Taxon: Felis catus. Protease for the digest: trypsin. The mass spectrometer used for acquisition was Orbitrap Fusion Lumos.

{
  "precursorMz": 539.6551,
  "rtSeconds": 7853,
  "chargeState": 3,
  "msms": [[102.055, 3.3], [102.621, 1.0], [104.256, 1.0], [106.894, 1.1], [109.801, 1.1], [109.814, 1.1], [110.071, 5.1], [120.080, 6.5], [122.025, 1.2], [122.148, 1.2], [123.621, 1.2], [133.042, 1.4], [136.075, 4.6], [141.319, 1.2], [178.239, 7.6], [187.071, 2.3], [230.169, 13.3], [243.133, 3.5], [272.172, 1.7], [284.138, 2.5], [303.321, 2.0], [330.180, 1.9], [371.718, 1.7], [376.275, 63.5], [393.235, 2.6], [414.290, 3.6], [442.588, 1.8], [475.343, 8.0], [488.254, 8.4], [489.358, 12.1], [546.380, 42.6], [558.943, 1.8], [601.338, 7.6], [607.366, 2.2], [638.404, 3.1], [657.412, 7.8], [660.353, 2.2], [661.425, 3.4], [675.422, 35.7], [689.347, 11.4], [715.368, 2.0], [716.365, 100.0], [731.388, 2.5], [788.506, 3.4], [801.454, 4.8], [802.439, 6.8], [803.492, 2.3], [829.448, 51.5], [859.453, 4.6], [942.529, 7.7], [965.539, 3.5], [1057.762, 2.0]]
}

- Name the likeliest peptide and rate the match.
  (tmt)-EEIDIIEGIK(tmt) [99%]

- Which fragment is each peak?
  376.28: y1 +K(tmt), 489.36: y2 +I, 546.38: y3 +G, 675.42: y4 +E, 788.51: y5 +I, 488.25: b2 +(tmt)-EE, 601.34: b3 +I, 716.37: b4 +D, 829.45: b5 +I, 942.53: b6 +I, 657.41: y4-H2O, 801.45: a5, 187.07: internal-EG, 243.13: internal-EI, 102.06: Imm-E, 230.17: whole tag

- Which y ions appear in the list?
  y1, y2, y3, y4 and y5.